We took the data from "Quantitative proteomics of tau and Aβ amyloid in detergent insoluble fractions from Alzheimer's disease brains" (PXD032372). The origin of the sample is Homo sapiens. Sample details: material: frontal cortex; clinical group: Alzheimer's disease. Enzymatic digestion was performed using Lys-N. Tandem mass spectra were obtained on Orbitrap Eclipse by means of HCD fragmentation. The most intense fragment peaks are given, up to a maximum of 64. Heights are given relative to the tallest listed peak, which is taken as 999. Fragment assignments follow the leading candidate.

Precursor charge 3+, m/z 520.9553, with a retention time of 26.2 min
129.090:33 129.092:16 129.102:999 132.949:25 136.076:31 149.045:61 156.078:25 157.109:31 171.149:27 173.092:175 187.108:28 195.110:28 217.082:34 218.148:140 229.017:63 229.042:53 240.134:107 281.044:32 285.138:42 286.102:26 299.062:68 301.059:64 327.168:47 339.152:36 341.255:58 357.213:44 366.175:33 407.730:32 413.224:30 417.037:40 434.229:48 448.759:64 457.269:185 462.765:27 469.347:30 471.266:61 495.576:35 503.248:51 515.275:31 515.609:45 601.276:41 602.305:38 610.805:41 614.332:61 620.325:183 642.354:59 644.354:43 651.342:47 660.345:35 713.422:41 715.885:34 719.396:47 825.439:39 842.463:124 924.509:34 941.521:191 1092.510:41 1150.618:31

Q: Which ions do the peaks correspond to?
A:
* 218.15 = y2 +KA
* 434.23 = y4 +SE
* 620.33 = y6 +VS
* 719.40 = y7 +V
* 1092.51 = y10 +EDE
* 610.81 = y11 2+ +K
* 660.35 = y12 2+ +V
* 341.26 = b3 +KLV
* 469.35 = b4 +K
* 713.42 = b6 +ED
* 357.21 = b6 2+
* 842.46 = b7 +E
* 941.52 = b8 +V
* 471.27 = b8 2+
* 503.25 = y5-H2O
* 602.31 = y6-H2O
* 651.34 = y12-H2O 2+
* 825.44 = b7-NH3
* 413.22 = b7-NH3 2+
* 924.51 = b8-NH3
* 515.28 = precursor-NH3 3+
* 515.61 = precursor-NH3 3+ isotope

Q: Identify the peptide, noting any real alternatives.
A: KLVKEDEVVSSEKA
Probability: 99%
Alternatives: -